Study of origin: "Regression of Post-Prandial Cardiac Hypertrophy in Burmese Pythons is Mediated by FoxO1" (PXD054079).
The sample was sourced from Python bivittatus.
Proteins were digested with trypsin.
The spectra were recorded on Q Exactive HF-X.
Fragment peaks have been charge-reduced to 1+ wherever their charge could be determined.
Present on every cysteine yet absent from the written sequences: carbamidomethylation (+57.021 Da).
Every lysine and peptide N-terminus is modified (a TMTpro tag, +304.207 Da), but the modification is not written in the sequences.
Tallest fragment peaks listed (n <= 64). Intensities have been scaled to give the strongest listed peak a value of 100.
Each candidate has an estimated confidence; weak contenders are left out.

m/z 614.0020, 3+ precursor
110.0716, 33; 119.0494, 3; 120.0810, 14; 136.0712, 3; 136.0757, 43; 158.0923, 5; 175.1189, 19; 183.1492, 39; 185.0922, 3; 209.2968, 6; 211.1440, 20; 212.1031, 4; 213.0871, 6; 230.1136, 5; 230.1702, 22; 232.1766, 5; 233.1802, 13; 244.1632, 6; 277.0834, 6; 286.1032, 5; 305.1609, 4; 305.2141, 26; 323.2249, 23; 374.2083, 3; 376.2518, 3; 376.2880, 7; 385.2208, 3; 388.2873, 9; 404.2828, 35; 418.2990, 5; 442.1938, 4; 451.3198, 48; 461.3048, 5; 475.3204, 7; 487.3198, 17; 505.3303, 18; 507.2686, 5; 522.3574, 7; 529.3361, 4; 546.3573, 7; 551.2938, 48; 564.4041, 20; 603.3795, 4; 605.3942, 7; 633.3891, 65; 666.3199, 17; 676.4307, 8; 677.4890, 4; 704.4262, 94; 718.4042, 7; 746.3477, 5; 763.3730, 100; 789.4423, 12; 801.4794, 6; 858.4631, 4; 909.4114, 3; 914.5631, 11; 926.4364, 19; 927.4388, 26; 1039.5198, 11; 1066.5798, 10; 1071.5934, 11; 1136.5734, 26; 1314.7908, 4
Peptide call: VTQAPIYPDTQFR
Estimated probability: 0.99
Next best: -
PTMs: only the fixed ones
Formula: C78[13C]7H131N19[15N]2O24
Precursor mass error: -0.5 ppm
Matched intensity: 68%
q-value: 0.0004
From protein: Titin (TTN, A0A9F5I8Y1)
Position in protein: 16355-16367
Taxon: Python bivittatus
Measured neutral mass: 1838.984 Da
Order not fixed by the main ion series: T10-F12
Peaks accounted for: 175.1189 (y1), 551.2938 (y4), 666.3199 (y5), 763.3730 (y6), 926.4364 (y7), 1039.5198 (y8), 1136.5734 (y9), 404.2828 (b1), 505.3303 (b2), 633.3891 (b3), 704.4262 (b4), 801.4794 (b5), 914.5631 (b6), 158.0923 (y1-NH3), 305.1609 (y2-NH3), 746.3477 (y6-NH3), 909.4114 (y7-NH3), 487.3198 (b2-H2O), 376.2880 (a1), 605.3942 (a3), 676.4307 (a4), 183.1492 (internal PI-CO), 185.0922 (internal PD-CO), 211.1440 (internal PI), 212.1031 (internal TQ-H2O), 213.0871 (internal PD), 230.1136 (internal TQ), 374.2083 (internal PIY), 442.1938 (internal PDTQ), 120.0810 (imm. F), 136.0757 (imm. Y), 305.2141 (cleaved tag)